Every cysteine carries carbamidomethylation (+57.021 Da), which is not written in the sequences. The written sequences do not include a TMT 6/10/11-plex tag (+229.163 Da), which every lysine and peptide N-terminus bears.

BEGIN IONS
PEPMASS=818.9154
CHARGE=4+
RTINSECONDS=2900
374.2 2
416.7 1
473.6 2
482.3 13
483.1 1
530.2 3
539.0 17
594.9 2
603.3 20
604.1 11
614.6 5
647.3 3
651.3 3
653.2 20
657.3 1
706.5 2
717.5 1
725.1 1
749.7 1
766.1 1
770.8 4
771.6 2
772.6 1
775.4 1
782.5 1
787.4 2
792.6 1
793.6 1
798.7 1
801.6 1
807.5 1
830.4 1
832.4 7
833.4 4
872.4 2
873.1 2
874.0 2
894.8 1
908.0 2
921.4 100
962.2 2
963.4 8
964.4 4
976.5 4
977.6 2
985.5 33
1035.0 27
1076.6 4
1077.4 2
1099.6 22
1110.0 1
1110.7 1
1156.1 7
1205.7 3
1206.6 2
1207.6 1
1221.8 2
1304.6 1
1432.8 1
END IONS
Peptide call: VSCAGQMLEVQPGLYFGGAAAVAEPDHLR, 0.90
Molecular formula: C141[13C]4H227N38[15N]O43S2
Precursor error: +0.1 ppm
Explained intensity: 75%
Cleavages seen: 8 of 28
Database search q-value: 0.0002
Stretches of unproven order: V1-A4, G5-Q6, G13-R29
Fragment ions:
482.3  b7++
539.0  b8++
603.3  b9++
614.6  y18+++
647.3  b4
653.2  b10++
770.8  y22+++
832.4  b6
833.4  b6 13C
872.4  y17++
921.4  y18++
963.4  b7
964.4  b7 13C
985.5  y19++
1035.0  y20++
1076.6  b8
1077.4  b8 13C
1156.1  y22++
1205.7  b9

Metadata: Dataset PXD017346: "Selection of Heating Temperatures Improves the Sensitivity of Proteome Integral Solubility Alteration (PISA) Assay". The biological material was derived from Homo sapiens. Conditions of this sample: material: cell line lysate. Proteolytic enzyme: trypsin. Fragmentation by CID; spectra measured on Orbitrap Fusion. Fragment m/z values are accurate only to about 0.5.